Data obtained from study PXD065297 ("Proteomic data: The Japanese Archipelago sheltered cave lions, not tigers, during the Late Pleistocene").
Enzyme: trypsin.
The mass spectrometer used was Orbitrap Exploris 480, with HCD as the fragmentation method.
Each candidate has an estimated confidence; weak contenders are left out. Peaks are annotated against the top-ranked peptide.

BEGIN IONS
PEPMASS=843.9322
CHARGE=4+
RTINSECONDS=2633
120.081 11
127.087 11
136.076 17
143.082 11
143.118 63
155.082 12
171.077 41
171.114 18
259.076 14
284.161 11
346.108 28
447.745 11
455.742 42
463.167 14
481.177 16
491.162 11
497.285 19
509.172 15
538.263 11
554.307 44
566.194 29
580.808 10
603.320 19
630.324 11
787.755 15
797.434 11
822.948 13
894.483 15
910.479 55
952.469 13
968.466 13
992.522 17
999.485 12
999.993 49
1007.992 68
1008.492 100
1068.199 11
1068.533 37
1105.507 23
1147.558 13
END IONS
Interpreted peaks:
1008.492 → y22++ 13C
1007.992 → y22++
143.118 → a2
910.479 → y10
554.307 → y6
455.742 → y10++
497.285 → y5
171.114 → b2
999.485 → y22-NH3++
284.161 → b3
797.434 → y9
Proposed peptide: GLP(ox)GLKGHNGLQGLP(ox)GLAGQHGDQGAP(ox)GSVGPAGPR
Certainty: very low, 35%
Other contenders: none in contention
Precursor neutral mass: 3371.700 Da